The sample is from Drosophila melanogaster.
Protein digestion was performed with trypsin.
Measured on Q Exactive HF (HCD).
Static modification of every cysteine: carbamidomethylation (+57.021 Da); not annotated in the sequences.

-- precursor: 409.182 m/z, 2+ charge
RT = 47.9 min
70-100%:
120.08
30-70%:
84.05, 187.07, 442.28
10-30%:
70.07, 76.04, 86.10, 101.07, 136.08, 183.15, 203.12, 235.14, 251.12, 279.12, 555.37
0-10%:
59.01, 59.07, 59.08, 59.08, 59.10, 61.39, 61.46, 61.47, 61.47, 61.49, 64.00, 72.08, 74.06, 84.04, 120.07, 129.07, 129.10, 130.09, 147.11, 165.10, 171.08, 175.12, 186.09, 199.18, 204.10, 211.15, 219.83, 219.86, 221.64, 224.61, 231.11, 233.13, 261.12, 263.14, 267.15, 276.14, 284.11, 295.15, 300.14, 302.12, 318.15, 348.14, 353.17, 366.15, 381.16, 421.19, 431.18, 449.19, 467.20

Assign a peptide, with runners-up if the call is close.
FMSTFQG
Confidence: strong, 95%
Runners-up: nothing close

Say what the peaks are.
y1 at 76.04; y2 at 204.10; b2 at 279.12; b3 at 366.15; b4 at 467.20; y2-H2O at 186.09; y2-NH3 at 187.07; b3-H2O at 348.14; b4-H2O at 449.19; a2 at 251.12; Imm-T at 74.06; Imm-Q-NH3 at 84.05; Imm-Q at 101.07; Imm-F at 120.08

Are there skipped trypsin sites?
No, none.

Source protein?
ATP synthase subunit alpha, mitochondrial (blw, P35381), residues 546 to 552.